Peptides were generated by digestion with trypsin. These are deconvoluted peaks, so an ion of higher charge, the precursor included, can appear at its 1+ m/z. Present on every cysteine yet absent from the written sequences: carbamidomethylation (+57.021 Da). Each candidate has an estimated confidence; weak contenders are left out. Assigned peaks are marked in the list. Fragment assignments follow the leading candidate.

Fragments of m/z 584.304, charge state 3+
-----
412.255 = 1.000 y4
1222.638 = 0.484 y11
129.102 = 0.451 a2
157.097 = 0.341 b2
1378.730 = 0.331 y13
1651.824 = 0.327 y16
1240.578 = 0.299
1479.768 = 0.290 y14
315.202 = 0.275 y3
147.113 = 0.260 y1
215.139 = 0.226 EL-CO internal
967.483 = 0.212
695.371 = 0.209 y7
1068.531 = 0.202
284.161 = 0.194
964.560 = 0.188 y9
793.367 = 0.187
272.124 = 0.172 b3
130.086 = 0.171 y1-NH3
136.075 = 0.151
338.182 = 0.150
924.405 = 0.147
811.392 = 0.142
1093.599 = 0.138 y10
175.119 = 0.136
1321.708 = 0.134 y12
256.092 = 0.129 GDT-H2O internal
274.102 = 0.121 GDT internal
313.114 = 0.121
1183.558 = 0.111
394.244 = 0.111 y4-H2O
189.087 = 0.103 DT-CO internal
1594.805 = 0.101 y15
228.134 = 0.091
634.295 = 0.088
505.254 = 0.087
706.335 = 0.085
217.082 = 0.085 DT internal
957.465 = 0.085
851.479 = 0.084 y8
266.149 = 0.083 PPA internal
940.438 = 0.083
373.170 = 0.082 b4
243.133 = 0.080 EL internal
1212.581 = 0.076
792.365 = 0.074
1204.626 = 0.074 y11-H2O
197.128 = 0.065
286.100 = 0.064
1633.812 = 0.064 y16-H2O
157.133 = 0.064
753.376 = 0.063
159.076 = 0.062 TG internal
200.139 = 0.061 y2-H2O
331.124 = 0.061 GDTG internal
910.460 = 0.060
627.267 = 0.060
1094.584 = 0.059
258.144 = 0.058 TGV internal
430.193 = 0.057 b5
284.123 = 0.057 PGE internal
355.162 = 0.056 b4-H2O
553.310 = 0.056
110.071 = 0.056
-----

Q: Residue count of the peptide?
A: 17 residues in total.

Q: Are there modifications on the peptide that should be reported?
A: No, nothing to report.

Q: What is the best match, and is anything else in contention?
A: VGDTGVEELRPGEPPAK - confident

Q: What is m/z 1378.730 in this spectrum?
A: The identity of the m/z 1378.730 peak is y13: the last 13 residues (GVEELRPGEPPAK), charge 1+.

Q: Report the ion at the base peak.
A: At m/z 412.255 the ion is y4, which denotes the last 4 residues (PPAK), charge 1+.